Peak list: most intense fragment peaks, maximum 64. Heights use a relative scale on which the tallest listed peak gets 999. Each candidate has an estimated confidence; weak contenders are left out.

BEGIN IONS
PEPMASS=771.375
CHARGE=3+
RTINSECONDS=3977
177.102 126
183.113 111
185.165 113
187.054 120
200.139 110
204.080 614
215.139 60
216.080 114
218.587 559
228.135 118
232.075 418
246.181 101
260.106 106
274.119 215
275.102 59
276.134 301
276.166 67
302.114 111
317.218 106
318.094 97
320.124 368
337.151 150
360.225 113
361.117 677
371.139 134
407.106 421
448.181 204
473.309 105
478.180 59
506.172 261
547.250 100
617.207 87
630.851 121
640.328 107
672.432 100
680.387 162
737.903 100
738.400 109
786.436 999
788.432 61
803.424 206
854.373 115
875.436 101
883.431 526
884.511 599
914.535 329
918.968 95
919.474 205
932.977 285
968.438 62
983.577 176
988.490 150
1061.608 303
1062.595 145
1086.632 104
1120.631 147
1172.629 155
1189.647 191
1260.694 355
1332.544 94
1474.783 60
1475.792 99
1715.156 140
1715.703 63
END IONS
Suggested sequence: DGFQVC(cam)MDVAQFKPSELNVK, almost certain, 99%
Formula: C101H158N26O32S2; Protein: Heat shock protein 26 (Hsp26, P02517); Residues: 87-106; Neutral mass: 2311.103 Da; Residues whose order the peaks leave open: D1-F3, P14-E16, V19-K20
Identified fragments: {"246.181": "y2", "302.114": "b3-H2O", "320.124": "b3", "360.225": "y3", "407.106": "int. C(cam)MD", "448.181": "b4", "473.309": "y4", "506.172": "int. VC(cam)MD", "547.250": "b5", "630.851": "y11^2+", "640.328": "int. PSELNV", "680.387": "y12^2+", "737.903": "y13^2+", "738.400": "y13^2+ 13C", "786.436": "y7", "803.424": "y14^2+", "883.431": "y15^2+", "914.535": "y8", "932.977": "y16^2+", "968.438": "b17-NH3^2+", "988.490": "y17-NH3^2+", "1061.608": "y9", "1172.629": "y10-NH3", "1189.647": "y10", "1260.694": "y11", "1474.783": "y13", "1475.792": "y13 13C"}
Likely co-fragmented peptide: C(cam)AEISDDITNAHVPDLIEGLK (3+), giving b2 232.075, y3 317.218, b3 361.117, y6 672.432, y8 884.511, y9 983.577, y10 1120.631

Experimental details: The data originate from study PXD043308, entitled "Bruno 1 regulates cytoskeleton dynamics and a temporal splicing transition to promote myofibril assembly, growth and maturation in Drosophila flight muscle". The sample comes from Drosophila melanogaster. Recorded for this sample: material: flight muscle. Protease for the digest: trypsin. Note that the data were acquired on Q Exactive HF with HCD fragmentation.